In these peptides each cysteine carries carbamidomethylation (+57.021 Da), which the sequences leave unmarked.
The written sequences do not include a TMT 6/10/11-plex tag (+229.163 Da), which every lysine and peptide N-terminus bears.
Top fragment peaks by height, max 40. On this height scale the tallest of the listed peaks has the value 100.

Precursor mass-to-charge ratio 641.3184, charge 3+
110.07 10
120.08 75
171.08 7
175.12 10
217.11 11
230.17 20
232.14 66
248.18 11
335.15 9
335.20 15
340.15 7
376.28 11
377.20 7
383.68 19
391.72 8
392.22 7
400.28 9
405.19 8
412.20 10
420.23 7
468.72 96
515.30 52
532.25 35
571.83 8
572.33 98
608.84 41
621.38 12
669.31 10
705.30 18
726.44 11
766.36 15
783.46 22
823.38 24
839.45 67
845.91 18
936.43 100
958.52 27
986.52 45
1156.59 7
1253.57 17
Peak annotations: 175.12 y1 +R, 232.14 y2 +G, 532.25 y5 +GQD, 669.31 y6 +H, 766.36 y7 +P, 383.68 y7++, 823.38 y8 +G, 412.20 y8++, 936.43 y9 +P(ox), 468.72 y9++, 1253.57 y12 +P(ox)GF, 400.28 b2 +GL, 515.30 b3 +D, 572.33 b4 +G, 839.45 b7 +PP(ox)G, 986.52 b8 +F, 1156.59 b10 +P(ox)G, 845.91 b15++, 958.52 a8, 171.08 int. P(ox)G, 405.19 int. P(ox)GPH, 110.07 immonium H, 120.08 immonium F, 230.17 intact tag
Possible peptides:
- GLDGPP(ox)GFP(ox)GPHGQDGR (0.75)

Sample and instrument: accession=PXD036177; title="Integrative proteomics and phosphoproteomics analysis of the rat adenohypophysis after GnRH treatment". Sample organism: Rattus norvegicus. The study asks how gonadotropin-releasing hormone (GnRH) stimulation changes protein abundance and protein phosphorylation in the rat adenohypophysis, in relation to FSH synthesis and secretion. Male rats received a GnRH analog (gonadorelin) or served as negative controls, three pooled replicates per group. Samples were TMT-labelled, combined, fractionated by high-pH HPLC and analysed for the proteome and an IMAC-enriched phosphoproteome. Protease used: trypsin. The instrument in this experiment was Q Exactive HF; ions were fragmented by HCD.